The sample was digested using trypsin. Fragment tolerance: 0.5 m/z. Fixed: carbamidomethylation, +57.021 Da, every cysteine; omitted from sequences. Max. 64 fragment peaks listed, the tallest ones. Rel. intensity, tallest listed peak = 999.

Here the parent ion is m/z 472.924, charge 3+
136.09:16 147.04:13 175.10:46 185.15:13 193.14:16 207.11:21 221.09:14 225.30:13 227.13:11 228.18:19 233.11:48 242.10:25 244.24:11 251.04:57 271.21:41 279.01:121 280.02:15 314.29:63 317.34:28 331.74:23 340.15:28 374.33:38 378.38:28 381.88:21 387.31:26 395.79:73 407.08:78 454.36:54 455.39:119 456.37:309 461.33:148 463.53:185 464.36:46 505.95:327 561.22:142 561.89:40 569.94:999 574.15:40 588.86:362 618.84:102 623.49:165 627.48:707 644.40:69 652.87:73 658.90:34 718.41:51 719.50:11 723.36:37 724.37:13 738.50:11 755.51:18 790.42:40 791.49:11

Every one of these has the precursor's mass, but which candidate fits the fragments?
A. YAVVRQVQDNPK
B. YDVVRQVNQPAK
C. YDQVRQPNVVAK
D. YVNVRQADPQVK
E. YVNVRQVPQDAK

The answer is C, YDQVRQPNVVAK. The counts of b and y ions that match are 4 for A, 6 for B, 14 for C, 3 for D and 4 for E.

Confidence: firm, 99%
Ion assignments: 251.04: a2; 279.01: b2; 314.29: y6^2; 317.34: y3; 378.38: y7^2; 395.79: b6^2; 407.08: b3; 456.37: y8^2; 505.95: y9^2; 561.22: y10-17^2 or y10-18^2; 569.94: y10^2; 618.84: y11-17^2 or y11-18^2; 627.48: y11^2 or y6; 790.42: b6; 791.49: b6 isotope